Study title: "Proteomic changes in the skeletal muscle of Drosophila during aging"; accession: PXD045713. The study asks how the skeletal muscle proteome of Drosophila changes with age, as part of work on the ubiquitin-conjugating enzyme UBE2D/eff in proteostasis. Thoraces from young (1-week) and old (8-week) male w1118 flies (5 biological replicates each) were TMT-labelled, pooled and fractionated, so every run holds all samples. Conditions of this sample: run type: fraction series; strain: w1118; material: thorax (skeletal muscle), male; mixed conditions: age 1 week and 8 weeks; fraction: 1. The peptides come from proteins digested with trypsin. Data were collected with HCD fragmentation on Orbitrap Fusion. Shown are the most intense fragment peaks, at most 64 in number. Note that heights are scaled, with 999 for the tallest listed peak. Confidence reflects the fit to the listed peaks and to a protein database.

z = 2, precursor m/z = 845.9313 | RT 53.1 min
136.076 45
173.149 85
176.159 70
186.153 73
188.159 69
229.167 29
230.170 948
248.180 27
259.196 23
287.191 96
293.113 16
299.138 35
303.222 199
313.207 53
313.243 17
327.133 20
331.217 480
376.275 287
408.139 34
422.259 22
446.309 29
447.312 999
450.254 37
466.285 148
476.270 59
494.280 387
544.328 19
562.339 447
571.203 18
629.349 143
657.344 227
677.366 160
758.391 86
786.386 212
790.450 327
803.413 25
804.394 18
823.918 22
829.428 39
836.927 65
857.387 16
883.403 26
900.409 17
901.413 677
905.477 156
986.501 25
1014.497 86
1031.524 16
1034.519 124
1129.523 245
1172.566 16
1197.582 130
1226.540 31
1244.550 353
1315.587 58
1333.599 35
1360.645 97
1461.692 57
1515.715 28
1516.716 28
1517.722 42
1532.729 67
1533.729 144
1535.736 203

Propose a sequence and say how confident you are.
(tmt)-TYYEDLDDAK(tmt) [99%]

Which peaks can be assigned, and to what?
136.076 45 Imm-Y
173.149 85 unassigned
176.159 70 unassigned
186.153 73 unassigned
188.159 69 unassigned
229.167 29 unassigned
230.170 948 tag ion
248.180 27 unassigned
259.196 23 unassigned
287.191 96 unassigned
293.113 16 int YE
299.138 35 int YY-CO
303.222 199 a1
313.207 53 unassigned
313.243 17 unassigned
327.133 20 int YY
331.217 480 b1
376.275 287 y1
408.139 34 int YED
422.259 22 unassigned
446.309 29 unassigned
447.312 999 y2
450.254 37 unassigned
466.285 148 a2
476.270 59 b2-H2O
494.280 387 b2
544.328 19 y3-H2O
562.339 447 y3
571.203 18 int YYED
629.349 143 a3
657.344 227 b3
677.366 160 y4
758.391 86 a4
786.386 212 b4
790.450 327 y5
803.413 25 unassigned
804.394 18 unassigned
823.918 22 unassigned
829.428 39 unassigned
836.927 65 parent-H2O(2+)
857.387 16 unassigned
883.403 26 b5-H2O
900.409 17 unassigned
901.413 677 b5
905.477 156 y6
986.501 25 a6
1014.497 86 b6
1031.524 16 unassigned
1034.519 124 y7
1129.523 245 b7
1172.566 16 unassigned
1197.582 130 y8
1226.540 31 b8-H2O
1244.550 353 b8
1315.587 58 b9
1333.599 35 unassigned
1360.645 97 y9
1461.692 57 unassigned
1515.715 28 unassigned
1516.716 28 unassigned
1517.722 42 unassigned
1532.729 67 unassigned
1533.729 144 unassigned
1535.736 203 unassigned